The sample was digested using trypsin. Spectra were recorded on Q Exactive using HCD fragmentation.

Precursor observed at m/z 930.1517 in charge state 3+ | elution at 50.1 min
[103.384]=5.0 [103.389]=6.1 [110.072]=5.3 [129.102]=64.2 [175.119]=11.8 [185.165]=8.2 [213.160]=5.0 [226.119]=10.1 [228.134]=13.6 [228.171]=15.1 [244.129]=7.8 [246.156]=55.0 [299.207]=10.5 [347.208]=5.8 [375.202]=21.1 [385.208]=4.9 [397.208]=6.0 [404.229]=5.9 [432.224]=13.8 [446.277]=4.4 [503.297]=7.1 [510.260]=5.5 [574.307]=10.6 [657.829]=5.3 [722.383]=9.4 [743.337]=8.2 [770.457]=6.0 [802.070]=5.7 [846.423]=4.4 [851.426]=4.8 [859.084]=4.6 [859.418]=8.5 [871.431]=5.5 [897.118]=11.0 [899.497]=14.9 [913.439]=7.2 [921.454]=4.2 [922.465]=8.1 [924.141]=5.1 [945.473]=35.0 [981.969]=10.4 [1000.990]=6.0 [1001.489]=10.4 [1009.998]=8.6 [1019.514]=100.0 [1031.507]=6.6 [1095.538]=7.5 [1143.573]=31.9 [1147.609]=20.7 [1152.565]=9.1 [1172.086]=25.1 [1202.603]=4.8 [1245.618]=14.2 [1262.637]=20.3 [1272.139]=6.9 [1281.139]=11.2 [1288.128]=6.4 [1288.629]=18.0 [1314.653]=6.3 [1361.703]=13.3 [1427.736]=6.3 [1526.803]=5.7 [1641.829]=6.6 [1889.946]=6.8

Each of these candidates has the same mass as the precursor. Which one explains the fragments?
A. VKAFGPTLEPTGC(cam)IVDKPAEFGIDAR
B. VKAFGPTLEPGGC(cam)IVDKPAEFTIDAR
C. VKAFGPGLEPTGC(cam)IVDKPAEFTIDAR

VKAFGPGLEPTGC(cam)IVDKPAEFTIDAR, listed as C.

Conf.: near certain
Fragment assignments: y9 1019.514 | y2 246.156 | y17(2+) 945.473 | y21(2+) 1143.573 | y22(2+) 1172.086 | y10 1147.609 | y11 1262.637 | b2 228.171 | b9 899.497 | y23(2+) 1245.618 | y12 1361.703 | y1 175.119 | y24(2+) 1281.139 | y10(2+) 574.307 | b3 299.207 | y18-H2O(2+) M+1 1001.489 | y6 722.383 | y18(2+) 1009.998 | int IV-CO 185.165 | y8 922.465 | int DK 244.129 | b5 503.297 | b24(2+) 1272.139 | y17 1889.946 | b16 1641.829 | b14 1427.736 | b13 1314.653 | b8 770.457 | int PGLE 397.208 | y18-H2O(2+) 1000.990 | int KAFG 404.229 | int KAF 347.208 | b15 1526.803 | y9(2+) 510.260 | b13(2+) 657.829 | parent-H2O(3+) 924.141 | int IV 213.160 | y7 851.426 | b4 446.277 | y15(2+) 846.423